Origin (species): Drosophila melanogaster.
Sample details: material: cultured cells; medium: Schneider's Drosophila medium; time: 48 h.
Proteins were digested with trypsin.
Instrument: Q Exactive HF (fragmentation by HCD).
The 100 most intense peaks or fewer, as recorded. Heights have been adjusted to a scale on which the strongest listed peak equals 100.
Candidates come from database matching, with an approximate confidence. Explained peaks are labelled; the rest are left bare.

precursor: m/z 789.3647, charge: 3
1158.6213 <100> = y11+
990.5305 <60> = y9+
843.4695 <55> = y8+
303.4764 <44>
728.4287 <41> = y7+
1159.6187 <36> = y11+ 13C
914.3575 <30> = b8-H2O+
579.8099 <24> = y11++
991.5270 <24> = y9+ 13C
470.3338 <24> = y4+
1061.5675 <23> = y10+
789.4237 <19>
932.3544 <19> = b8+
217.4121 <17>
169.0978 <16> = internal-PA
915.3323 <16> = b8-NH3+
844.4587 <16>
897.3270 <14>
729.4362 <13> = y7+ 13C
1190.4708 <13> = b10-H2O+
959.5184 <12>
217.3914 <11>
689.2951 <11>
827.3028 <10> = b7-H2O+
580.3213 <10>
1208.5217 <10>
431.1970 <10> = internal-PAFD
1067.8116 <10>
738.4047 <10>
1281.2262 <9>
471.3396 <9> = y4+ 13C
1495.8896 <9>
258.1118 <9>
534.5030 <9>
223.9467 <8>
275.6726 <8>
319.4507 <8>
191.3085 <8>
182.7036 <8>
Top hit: QTEQENDSFEPAFDGSNPILK (confidence 90%)
Molecular formula: C102H152N26O39; Precursor error: +0.5 ppm; Intensity explained: 67%; From protein: Fiery mountain, isoform D (fmt, M9PEH8); Protein positions: 238-258; Protein's organism: Drosophila melanogaster; Measured neutral mass: 2365.072 Da; Order not fixed by the main ion series: Q1-S8, F9-E10, G15-N17, P18-K21